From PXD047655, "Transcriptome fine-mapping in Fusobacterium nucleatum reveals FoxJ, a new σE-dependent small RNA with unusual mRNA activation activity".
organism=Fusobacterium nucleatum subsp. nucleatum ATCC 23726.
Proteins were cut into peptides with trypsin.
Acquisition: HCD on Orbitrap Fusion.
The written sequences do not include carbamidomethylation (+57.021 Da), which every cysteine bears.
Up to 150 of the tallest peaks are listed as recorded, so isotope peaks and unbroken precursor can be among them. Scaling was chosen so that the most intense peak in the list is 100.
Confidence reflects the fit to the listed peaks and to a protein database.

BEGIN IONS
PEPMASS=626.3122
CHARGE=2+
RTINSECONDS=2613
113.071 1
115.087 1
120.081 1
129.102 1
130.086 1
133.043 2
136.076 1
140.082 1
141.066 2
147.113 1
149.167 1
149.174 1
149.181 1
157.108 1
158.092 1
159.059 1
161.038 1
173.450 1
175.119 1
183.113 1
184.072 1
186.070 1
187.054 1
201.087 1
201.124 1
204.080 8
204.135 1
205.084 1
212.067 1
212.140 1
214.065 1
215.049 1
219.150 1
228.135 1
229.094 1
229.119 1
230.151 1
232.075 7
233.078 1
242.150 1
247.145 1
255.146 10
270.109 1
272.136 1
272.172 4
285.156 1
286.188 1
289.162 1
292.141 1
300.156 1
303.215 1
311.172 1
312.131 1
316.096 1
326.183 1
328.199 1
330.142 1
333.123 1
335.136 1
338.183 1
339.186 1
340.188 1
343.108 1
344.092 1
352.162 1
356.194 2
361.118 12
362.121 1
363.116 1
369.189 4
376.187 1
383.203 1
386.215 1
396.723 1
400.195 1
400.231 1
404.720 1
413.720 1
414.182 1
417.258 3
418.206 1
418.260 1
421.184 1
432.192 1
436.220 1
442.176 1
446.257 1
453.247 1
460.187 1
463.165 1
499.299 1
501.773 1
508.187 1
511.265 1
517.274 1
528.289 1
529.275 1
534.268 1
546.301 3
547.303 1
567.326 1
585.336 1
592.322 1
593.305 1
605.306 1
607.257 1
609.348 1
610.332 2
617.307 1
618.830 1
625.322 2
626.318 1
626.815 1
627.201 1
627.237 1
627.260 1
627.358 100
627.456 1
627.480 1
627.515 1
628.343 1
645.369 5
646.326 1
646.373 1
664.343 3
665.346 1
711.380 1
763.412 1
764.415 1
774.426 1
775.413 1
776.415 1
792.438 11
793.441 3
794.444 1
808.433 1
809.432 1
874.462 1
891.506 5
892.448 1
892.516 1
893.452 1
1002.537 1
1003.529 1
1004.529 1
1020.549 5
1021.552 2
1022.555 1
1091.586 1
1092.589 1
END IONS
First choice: CAEVFVENRK
Est. probability: 0.99
Close rivals: none found
Elemental formula: C53H86N16O17S; Monoisotopic mass: 1250.6078 Da; Protein: Glycine--tRNA ligase alpha subunit (glyQ, Q8RH45); Taxon: Fusobacterium nucleatum; Measured neutral mass: 1250.610 Da
Ions assigned: 120.081 immonium F, 129.102 y1-H2O, 130.086 y1-NH3, 133.043 a1, 147.113 y1, 201.087 internal-AE, 201.124 internal-EV-CO, 204.080 a2, 205.084 a2 iso1, 214.065 b2-H2O, 219.150 internal-VF-CO, 229.119 internal-EV, 232.075 b2, 233.078 b2 iso1, 247.145 internal-VF, 286.188 y2-NH3, 300.156 internal-AEV, 303.215 y2, 333.123 a3, 343.108 b3-H2O, 361.118 b3, 362.121 b3 iso1, 376.187 internal-EVF, 396.723 y6++, 400.195 internal-ENR, 400.231 y3-NH3, 417.258 y3, 418.260 y3 iso1, 432.192 a4, 442.176 b4-H2O, 446.257 y7++, 460.187 b4, 501.773 y8-H2O++, 528.289 y4-H2O, 529.275 y4-NH3, 546.301 y4, 547.303 y4 iso1, 607.257 b5, 617.307 prec-H2O++, 628.343 y5-NH3, 645.369 y5, 646.373 y5 iso1, 774.426 y6-H2O, 775.413 y6-NH3, 776.415 y6-NH3 iso1, 792.438 y6, 793.441 y6 iso1, 794.444 y6 iso2, 891.506 y7, 892.516 y7 iso1, 1002.537 y8-H2O, 1020.549 y8, 1021.552 y8 iso1, 1022.555 y8 iso2, 1091.586 y9, 1092.589 y9 iso1